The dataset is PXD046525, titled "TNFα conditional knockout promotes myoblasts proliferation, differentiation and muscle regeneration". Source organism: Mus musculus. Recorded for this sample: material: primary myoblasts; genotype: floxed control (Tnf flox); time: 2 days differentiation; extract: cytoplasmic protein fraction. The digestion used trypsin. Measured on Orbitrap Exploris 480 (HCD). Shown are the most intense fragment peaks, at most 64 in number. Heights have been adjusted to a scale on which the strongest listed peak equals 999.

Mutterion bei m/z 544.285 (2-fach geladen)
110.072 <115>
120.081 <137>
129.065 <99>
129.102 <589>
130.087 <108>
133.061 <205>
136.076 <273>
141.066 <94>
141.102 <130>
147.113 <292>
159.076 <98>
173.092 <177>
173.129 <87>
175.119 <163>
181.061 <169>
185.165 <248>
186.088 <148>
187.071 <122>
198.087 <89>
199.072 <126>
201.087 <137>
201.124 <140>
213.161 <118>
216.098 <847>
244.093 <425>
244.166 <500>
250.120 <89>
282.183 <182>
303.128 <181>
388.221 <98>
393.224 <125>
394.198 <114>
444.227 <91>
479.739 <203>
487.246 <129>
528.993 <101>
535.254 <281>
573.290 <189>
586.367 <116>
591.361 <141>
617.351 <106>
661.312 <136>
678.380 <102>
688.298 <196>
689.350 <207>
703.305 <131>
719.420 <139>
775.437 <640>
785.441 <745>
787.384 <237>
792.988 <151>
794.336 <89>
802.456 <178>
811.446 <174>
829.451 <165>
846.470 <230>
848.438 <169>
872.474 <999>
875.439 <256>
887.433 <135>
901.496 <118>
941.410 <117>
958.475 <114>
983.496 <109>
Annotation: 147.113: y1, 617.351: y5, 785.441: y7, 393.224: y7²⁺, 872.474: y8, 216.098: b2, 303.128: b3, 129.102: y1-H2O, 130.087: y1-NH3, 983.496: y9-NH3, 198.087: b2-H2O, 199.072: b2-NH3, 282.183: int(PAL)
Peptide: SQSPALELDK
Certainty: 0.70